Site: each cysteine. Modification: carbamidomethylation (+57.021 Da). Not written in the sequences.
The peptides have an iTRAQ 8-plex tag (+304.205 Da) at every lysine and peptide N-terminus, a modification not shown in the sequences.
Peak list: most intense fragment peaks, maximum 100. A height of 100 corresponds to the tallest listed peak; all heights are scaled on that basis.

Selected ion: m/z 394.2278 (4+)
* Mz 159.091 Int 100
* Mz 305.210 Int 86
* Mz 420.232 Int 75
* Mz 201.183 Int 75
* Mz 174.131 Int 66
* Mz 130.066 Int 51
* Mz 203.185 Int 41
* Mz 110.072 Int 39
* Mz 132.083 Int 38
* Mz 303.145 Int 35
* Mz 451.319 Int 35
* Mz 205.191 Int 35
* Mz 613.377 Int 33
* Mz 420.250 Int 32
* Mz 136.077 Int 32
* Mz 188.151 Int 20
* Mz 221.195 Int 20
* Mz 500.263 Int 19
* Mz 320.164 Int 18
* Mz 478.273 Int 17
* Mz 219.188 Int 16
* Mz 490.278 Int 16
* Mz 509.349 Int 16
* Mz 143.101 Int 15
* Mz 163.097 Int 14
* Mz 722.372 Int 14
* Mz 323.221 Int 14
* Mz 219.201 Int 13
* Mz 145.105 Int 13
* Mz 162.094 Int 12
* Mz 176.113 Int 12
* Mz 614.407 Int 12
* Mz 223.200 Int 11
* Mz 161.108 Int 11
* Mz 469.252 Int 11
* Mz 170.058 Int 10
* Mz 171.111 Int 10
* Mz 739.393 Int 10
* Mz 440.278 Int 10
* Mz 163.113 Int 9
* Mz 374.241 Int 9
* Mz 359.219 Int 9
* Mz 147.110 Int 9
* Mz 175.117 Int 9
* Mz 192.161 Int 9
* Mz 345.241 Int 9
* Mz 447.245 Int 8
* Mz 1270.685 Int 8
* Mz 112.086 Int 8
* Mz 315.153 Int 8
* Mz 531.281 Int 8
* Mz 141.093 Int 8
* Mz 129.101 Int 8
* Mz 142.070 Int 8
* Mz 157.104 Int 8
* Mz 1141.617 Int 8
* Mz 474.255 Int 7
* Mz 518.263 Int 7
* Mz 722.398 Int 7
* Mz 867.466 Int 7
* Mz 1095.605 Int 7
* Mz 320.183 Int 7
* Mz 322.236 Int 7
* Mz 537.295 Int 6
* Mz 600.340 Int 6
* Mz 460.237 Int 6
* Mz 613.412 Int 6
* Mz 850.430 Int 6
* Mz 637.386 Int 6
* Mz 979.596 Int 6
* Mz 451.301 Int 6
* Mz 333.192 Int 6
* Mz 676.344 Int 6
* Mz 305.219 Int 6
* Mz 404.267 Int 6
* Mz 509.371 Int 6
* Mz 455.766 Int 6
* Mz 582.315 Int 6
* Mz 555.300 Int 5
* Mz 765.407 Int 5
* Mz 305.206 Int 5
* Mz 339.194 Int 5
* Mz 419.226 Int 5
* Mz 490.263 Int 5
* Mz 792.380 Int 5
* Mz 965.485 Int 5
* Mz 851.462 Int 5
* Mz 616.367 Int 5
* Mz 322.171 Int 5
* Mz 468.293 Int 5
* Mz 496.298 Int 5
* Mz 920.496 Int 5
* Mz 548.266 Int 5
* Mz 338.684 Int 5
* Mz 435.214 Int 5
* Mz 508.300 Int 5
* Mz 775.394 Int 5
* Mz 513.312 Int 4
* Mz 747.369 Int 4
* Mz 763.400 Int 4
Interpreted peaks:
* 451.319 = y1 +K
* 637.386 = y2 +W
* 496.298 = y5 2+ +RPT
* 420.232 = b1 +D
* 739.393 = b3 +YR
* 469.252 = b5 2+ +PT
* 722.372 = b3-NH3
* 460.237 = b5-H2O 2+
* 555.300 = a2
* 112.086 = imm(R-NH3)
* 136.077 = imm(Y)
* 159.091 = imm(W)
* 305.210 = intact tag
Candidate sequences:
1) DYRPTWK [confident, 98%]
Calculated monoisotopic mass: 1572.8874 Da
Error: -3.4 ppm
Cleavages seen: 5 of 6
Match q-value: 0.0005
Protein match: Lysosomal alpha-mannosidase (MAN2B1, O46432)
Measured neutral mass: 1572.882 Da
Order not shown by the fragments: P4-T5

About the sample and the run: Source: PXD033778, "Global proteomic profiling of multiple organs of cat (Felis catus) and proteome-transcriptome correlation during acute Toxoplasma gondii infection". Source organism: Felis catus. Protease used: trypsin. Spectrometer: TripleTOF 5600.